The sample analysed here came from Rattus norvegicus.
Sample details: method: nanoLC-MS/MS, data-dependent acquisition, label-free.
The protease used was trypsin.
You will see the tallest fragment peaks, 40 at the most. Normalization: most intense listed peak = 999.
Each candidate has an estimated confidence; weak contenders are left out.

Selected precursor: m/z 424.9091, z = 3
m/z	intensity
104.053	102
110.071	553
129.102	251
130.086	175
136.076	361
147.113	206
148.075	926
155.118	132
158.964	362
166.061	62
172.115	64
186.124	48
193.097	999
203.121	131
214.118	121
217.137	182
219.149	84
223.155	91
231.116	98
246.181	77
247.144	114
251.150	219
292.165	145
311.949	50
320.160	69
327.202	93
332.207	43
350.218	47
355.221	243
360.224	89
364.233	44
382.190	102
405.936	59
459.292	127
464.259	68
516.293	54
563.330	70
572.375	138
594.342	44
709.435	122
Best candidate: [Carbamidomethyl]-YVMIHLVNVK (moderate, 70%)
Marked peaks:
104.053	102	immonium M
110.071	553	immonium H
129.102	251	y1-H2O
130.086	175	y1-NH3
136.076	361	immonium Y
147.113	206	y1
148.075	926	n/a
155.118	132	n/a
158.964	362	n/a
166.061	62	n/a
172.115	64	n/a
186.124	48	int. VN-CO
193.097	999	a1
203.121	131	int. VM-CO
214.118	121	int. VN
217.137	182	n/a
219.149	84	n/a
223.155	91	int. IH-CO
231.116	98	int. VM
246.181	77	y2
247.144	114	n/a
251.150	219	int. IH
292.165	145	a2
311.949	50	n/a
320.160	69	b2
327.202	93	int. LVN
332.207	43	n/a
350.218	47	int. HLV
355.221	243	y6(2+)
360.224	89	y3
364.233	44	int. IHL
382.190	102	int. MIH
405.936	59	n/a
459.292	127	y4
464.259	68	int. HLVN
516.293	54	n/a
563.330	70	n/a
572.375	138	y5
594.342	44	n/a
709.435	122	y6